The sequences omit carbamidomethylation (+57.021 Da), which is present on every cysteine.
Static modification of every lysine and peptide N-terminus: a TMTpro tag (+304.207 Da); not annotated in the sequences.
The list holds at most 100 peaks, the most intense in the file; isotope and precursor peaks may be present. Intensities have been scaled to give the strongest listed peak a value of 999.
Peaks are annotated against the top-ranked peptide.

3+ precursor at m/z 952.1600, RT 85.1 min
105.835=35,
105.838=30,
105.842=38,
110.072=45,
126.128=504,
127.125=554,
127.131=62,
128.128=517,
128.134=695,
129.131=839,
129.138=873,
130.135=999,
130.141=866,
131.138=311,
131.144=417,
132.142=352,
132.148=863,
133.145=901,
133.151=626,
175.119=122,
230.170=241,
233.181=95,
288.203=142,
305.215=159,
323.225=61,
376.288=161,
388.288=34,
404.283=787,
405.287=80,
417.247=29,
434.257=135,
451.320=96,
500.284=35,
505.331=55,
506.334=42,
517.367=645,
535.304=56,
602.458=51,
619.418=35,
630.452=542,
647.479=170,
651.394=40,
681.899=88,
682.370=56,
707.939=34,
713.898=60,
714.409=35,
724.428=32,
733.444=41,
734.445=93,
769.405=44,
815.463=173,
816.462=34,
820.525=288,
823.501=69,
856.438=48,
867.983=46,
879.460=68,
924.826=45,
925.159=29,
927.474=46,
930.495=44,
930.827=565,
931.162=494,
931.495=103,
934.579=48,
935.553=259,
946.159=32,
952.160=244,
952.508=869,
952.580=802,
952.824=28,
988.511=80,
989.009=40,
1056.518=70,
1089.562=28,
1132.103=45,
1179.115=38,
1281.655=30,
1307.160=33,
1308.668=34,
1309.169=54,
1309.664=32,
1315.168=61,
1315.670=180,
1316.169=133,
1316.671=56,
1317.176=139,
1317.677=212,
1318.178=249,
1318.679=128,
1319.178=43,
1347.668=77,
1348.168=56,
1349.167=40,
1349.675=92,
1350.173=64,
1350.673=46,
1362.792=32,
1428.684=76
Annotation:
175.119 y1
288.203 y2
417.247 y3
879.460 y7
713.898 y9++
434.257 b1
535.304 b2
682.370 b3
769.405 b4
856.438 b5
927.474 b6
1056.518 b7
1428.684 b11
988.511 b13++
1089.562 b15++
500.284 y4-CH4SO
815.463 y7-CH4SO
930.495 y8-CH4SO
1362.792 y9-CH4SO
681.899 y9-CH4SO++
930.827 p-CH4SO+++
946.159 p-H2O+++
952.160 p+++
305.215 tag ion
126.128 reporter ion
127.125 reporter ion
127.131 reporter ion
128.128 reporter ion
128.134 reporter ion
129.131 reporter ion
129.138 reporter ion
130.135 reporter ion
130.141 reporter ion
131.138 reporter ion
131.144 reporter ion
132.142 reporter ion
132.148 reporter ion
133.145 reporter ion
133.151 reporter ion
816.462 y7-CH4SO iso1
931.162 p-CH4SO+++ iso1
931.495 p-CH4SO+++ iso2
989.009 b13++ iso1
Likeliest peptide: ETFSSAEGTVDKDTTIM[Oxidation]ELR (99%)
Formula: C109[13C]14H202N26[15N]4O44S
Explained intensity: 61%
Cleavages seen: 13 of 19
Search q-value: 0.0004
Neutral mass: 2853.458 Da
Order taken from the database: G8-D11, K12-D13, I16-M17

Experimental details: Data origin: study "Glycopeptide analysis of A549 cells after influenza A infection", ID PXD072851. Protein cleavage by trypsin. Spectra were acquired by HCD fragmentation.